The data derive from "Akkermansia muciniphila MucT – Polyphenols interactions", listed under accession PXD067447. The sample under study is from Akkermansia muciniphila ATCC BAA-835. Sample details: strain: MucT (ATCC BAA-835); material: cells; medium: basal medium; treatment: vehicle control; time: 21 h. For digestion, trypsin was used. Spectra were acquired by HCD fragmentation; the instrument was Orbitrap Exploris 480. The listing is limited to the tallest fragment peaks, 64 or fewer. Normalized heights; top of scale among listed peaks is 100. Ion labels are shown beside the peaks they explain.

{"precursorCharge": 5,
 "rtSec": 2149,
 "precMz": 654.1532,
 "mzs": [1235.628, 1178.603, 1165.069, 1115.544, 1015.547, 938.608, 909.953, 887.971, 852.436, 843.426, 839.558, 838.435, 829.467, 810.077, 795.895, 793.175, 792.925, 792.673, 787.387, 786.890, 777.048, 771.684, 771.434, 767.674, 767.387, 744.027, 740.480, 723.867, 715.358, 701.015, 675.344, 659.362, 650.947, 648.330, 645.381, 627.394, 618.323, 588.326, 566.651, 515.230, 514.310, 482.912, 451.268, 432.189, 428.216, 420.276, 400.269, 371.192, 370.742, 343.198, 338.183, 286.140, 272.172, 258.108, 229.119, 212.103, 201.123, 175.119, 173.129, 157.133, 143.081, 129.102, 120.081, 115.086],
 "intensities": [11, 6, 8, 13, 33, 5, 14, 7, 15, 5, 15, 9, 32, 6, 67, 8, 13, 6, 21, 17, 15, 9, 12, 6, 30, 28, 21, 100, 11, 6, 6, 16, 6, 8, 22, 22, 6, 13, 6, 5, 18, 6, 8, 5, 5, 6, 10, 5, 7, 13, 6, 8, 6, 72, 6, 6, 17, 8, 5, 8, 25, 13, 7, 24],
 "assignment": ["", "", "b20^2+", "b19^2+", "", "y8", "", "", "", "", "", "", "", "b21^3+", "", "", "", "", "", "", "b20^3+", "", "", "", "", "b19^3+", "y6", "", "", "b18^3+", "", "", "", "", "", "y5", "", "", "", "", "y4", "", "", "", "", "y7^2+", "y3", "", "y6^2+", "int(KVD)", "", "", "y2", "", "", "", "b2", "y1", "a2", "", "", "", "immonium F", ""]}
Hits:
* VTEKDFVKVDGRHMTPMEEVVVLLNKPR | strong
Modifications: none; Formula: C144H240N40O42S2; Share of listed intensity explained: 23%; Bond coverage: 11 of 27; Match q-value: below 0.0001; From protein: Pseudouridine synthase (Amuc_0242, B2UMD6); Organism: Akkermansia muciniphila; Observed mass: 3265.730 Da; Order taken from the database: V1-T2, E3-E18
Probably mixed in: AADLGSPNGYWGLAHLYR [z=3] - b2 143.081, b3 258.108, y2 338.183, b4 371.192, b5 428.216, y3 451.268, y4 588.326, y5 659.362, y7 829.467, y8 1015.547, y9 1178.603, y10 1235.628